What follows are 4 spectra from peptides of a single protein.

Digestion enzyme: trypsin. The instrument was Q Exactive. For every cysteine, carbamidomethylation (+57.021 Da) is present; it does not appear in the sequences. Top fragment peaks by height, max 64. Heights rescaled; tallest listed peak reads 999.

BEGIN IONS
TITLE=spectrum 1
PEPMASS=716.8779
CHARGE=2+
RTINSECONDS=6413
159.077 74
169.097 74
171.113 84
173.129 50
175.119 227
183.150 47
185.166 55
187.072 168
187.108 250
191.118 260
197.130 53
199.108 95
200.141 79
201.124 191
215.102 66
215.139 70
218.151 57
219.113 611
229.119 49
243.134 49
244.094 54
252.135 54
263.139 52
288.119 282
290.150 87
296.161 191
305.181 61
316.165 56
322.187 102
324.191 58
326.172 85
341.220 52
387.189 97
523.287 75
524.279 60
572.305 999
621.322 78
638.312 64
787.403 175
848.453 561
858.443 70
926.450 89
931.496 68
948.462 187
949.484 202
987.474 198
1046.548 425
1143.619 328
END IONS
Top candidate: FAAPPTPIDFASAK [almost certain]
Explained peaks: y_11 2+ at 572.305, b_2 at 219.113, y_8 at 848.453, y_10 at 1046.548, y_11 at 1143.619, a_2 at 191.118, y_9 at 949.484, internal PPT at 296.161, y_2-NH3 at 201.124, internal PT at 199.108, b_3 at 290.150, internal PID at 326.172, internal PT-CO at 171.113, y_2-H2O at 200.141, internal PPTPID at 621.322, y_5 at 523.287, internal AS at 159.077, internal AP at 169.097, y_9-H2O at 931.496, y_6 at 638.312, y_3 at 305.181, y_2 at 218.151, internal ID at 229.119

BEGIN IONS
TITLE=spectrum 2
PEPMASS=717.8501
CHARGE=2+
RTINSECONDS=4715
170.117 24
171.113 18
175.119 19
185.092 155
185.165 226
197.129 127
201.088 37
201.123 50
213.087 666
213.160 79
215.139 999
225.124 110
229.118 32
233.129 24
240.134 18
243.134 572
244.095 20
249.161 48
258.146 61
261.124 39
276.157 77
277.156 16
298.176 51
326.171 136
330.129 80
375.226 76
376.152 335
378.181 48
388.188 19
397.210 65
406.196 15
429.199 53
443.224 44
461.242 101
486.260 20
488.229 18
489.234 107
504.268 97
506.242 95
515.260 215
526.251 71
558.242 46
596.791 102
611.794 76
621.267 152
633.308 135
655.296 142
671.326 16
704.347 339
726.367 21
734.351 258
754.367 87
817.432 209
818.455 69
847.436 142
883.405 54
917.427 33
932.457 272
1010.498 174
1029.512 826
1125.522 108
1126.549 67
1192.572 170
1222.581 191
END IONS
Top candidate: EIYPDIAEEVEK [almost certain]
Explained peaks: a_2 at 215.139, y_9 at 1029.512, internal PD at 213.087, b_2 at 243.134, y_6 at 704.347, internal YPD at 376.152, y_8 at 932.457, y_9 2+ at 515.260, y_7 at 817.432, y_10 at 1192.572, internal PD-CO at 185.092, internal PDIAEE at 655.296, internal PDI at 326.171, y_5 at 633.308, b_2-H2O at 225.124, internal IYPD at 489.234, y_10 2+ at 596.791, y_4 at 504.268, internal AEE at 330.129, y_2 at 276.157, y_3 at 375.226, internal PDIAE at 526.251, internal PDIA at 397.210, y_2-H2O at 258.146, internal DIAE at 429.199, internal DI-CO at 201.123, internal IY-CO at 249.161, internal YP at 261.124, internal AE at 201.088, internal DI at 229.118, internal YP-CO at 233.129, y_4-H2O at 486.260, b_3-H2O at 388.188, internal IY at 277.156, b_3 at 406.196

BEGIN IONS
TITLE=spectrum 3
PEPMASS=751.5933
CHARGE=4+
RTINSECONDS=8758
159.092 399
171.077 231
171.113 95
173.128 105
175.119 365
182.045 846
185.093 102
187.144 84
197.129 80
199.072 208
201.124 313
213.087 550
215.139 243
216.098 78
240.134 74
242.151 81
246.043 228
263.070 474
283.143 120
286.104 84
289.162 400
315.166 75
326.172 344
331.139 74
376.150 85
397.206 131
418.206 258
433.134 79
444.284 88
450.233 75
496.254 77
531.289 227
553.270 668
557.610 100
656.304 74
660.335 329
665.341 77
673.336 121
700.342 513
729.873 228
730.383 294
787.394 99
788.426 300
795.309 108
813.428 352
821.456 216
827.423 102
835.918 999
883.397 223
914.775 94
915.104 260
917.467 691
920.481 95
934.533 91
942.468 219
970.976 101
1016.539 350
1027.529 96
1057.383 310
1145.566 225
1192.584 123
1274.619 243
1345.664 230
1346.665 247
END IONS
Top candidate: DM(+15.99)STSDM(+15.99)KEIYPDIAEEVEKEIENR [almost certain]
Explained peaks: y_14 2+ at 835.918, y_7 at 917.467, internal PD at 213.087, b_2 at 263.070, y_2 at 289.162, y_1 at 175.119, y_8 at 1016.539, internal PDI at 326.172, y_5 at 660.335, b_9 at 1057.383, y_6 at 788.426, y_3 at 418.206, y_11 iso1 at 1346.665, y_10 at 1274.619, y_11 at 1345.664, y_12 2+ at 729.873, y_4 at 531.289, y_9 at 1145.566, b_2-CH4SO at 199.072, internal PDIA at 397.206, y_11 2+ at 673.336, internal PD-CO at 185.093, y_14 3+ at 557.610, y_13 2+ at 787.394, internal YPD at 376.150, b_3-CH4SO at 286.104, b_4-H2O at 433.134, y_7-H2O 2+ at 450.233

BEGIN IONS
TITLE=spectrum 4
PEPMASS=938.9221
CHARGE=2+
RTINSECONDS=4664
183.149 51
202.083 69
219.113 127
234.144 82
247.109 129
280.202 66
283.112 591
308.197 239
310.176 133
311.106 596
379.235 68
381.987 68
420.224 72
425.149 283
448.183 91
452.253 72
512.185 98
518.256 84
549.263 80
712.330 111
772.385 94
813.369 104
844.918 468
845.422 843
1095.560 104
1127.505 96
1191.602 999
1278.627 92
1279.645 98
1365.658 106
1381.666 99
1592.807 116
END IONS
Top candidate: M(+15.99)YNSSSPPALTYEWSK [almost certain]
Explained peaks: y_10 at 1191.602, b_2 at 311.106, a_2 at 283.112, b_3 at 425.149, b_2-CH4SO at 247.109, y_5 at 712.330, y_12 at 1365.658, y_6 at 813.369, b_4 at 512.185, y_11 at 1278.627, b_4-CH4SO at 448.183, y_2 at 234.144, y_4 at 549.263, y_3 at 420.224, internal NS at 202.083, internal PPAL at 379.235

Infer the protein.
Uncharacterized protein (THAPSDRAFT_3817, B8BYV5, Thalassiosira pseudonana).

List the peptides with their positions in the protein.
FAAPPTPIDFASAK (86-99), MYNSSSPPALTYEWSK (114-129), DMSTSDMKEIYPDIAEEVEKEIENR (171-195), EIYPDIAEEVEK (179-190).

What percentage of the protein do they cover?
55 of 442 residues, which is 12%.